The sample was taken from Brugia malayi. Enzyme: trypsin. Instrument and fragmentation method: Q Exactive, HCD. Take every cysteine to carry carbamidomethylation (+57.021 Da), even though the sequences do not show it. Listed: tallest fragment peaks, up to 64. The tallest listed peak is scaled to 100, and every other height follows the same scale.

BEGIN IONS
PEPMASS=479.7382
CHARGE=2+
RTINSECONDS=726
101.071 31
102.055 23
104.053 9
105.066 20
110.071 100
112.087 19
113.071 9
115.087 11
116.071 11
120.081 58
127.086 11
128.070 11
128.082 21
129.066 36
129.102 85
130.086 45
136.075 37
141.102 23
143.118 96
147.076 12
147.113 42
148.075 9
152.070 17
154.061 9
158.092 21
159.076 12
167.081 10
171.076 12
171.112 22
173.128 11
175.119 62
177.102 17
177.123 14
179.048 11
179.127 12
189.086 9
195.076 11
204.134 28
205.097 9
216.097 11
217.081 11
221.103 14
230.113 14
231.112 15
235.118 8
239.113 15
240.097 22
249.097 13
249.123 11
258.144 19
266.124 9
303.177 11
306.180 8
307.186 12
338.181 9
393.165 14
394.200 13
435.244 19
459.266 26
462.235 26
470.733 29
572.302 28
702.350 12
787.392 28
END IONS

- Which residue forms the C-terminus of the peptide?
  R, that is, arginine.

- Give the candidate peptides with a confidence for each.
  1. QQQDGVQR 0.95

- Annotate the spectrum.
  175.119 → y1
303.177 → y2
459.266 → y4
702.350 → y6
158.092 → y1-NH3
239.113 → b2-H2O
240.097 → b2-NH3
101.071 → a1
470.733 → parent-H2O++
112.087 → immonium R-NH3

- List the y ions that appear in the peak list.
  y1, y2, y4 and y6.